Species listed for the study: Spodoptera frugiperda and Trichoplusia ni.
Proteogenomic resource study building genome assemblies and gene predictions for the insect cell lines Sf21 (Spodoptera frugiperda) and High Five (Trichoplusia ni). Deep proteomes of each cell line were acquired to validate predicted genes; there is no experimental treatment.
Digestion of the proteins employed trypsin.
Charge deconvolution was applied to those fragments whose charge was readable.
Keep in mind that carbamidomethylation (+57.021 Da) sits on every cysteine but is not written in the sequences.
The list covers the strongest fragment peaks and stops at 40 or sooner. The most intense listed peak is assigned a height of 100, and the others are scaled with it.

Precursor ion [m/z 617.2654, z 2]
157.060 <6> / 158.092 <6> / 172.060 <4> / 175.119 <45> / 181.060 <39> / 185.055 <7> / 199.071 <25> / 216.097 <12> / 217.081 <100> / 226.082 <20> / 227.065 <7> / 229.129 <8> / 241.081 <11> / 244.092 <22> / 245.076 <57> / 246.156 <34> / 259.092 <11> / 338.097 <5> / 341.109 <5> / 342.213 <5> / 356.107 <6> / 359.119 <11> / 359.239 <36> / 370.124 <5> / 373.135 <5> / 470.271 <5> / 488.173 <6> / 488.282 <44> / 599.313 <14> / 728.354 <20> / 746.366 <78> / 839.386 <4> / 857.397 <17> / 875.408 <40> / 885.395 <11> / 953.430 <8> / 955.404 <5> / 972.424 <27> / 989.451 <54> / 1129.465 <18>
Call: DENEEEELAR
Certainty: almost certain
Runners-up: n/a
Mods: none
Matched intensity: 82%
Cleavages seen: 7 of 9
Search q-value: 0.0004
Protein's organism: Spodoptera frugiperda
Measured neutral mass: 1232.516 Da
Order not shown by the fragments: D1-E2
Assignments:
157.060 <6> = ? / 158.092 <6> = y1-17 / 172.060 <4> = ? / 175.119 <45> = y1 / 181.060 <39> = ? / 185.055 <7> = ? / 199.071 <25> = ? / 216.097 <12> = int(EN-28) / 217.081 <100> = a2 / 226.082 <20> = int(EN-18) / 227.065 <7> = b2-18 / 229.129 <8> = y2-17 / 241.081 <11> = int(EE-18) / 244.092 <22> = int(EN) / 245.076 <57> = b2 / 246.156 <34> = y2 / 259.092 <11> = int(EE) / 338.097 <5> = ? / 341.109 <5> = b3-18 / 342.213 <5> = y3-17 / 356.107 <6> = ? / 359.119 <11> = b3 / 359.239 <36> = y3 / 370.124 <5> = ? / 373.135 <5> = int(ENE) / 470.271 <5> = y4-18 / 488.173 <6> = ? / 488.282 <44> = y4 / 599.313 <14> = y5-18 / 728.354 <20> = y6-18 / 746.366 <78> = y6 / 839.386 <4> = ? / 857.397 <17> = y7-18 / 875.408 <40> = y7 / 885.395 <11> = ? / 953.430 <8> = ? / 955.404 <5> = ? / 972.424 <27> = y8-17 / 989.451 <54> = y8 / 1129.465 <18> = ?